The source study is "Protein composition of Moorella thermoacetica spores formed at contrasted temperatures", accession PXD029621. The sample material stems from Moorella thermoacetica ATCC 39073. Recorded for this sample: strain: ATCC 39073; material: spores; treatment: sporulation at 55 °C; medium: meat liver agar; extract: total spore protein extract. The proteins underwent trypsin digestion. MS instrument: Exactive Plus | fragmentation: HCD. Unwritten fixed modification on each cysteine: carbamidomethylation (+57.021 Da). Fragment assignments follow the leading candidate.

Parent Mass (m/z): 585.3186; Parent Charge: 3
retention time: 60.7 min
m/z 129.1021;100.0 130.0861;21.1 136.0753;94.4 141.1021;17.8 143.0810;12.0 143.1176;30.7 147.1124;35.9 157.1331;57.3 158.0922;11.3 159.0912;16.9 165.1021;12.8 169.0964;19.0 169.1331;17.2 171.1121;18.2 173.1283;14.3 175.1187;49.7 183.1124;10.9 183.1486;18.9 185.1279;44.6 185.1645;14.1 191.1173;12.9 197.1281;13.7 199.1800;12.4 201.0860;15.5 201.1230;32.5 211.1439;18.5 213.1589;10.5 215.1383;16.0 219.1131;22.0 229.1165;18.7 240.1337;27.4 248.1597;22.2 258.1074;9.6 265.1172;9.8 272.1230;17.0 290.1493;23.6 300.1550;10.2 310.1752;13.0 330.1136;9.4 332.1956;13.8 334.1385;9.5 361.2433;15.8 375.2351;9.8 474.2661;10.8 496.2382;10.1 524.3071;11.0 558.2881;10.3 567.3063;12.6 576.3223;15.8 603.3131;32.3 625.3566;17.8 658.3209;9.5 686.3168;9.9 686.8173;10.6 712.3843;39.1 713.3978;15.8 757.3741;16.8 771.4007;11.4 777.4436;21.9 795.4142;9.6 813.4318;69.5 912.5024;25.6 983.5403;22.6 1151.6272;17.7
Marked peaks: y1 +K = 147.1124; y2 +T = 248.1597; y3 +L = 361.2433; y4 +Y = 524.3071; y5 +T = 625.3566; y6 +S = 712.3843; y7 +T = 813.4318; y8 +V = 912.5024; y9 +A = 983.5403; y11 +PA = 1151.6272; y11++ = 576.3223; b2 +LA = 185.1279; b3 +F = 332.1956; b5 +AA = 474.2661; b6 +E = 603.3131; b8 +PA = 771.4007; y1-H2O = 129.1021; y1-NH3 = 130.0861; y11-H2O++ = 567.3063; a2 = 157.1331; internal PA-CO = 141.1021; internal AA = 143.0810; internal AV-CO = 143.1176; internal PA = 169.0964; internal AV = 171.1121; internal VT-CO = 173.1283; internal VT-H2O = 183.1124; internal AF-CO = 191.1173; internal LT-H2O = 197.1281; internal AE = 201.0860; internal VT = 201.1230; internal LT = 215.1383; internal AF = 219.1131; internal PAA = 240.1337; internal TY = 265.1172; internal AAE = 272.1230; internal AFA = 290.1493; Imm-Y = 136.0753
Proposed sequence: LAFAAEPAAVTSTYLTK - firm, 99%
PTMs: none; Error: +2.4 ppm; Intensity explained: 73%; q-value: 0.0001; Precursor neutral mass: 1752.934 Da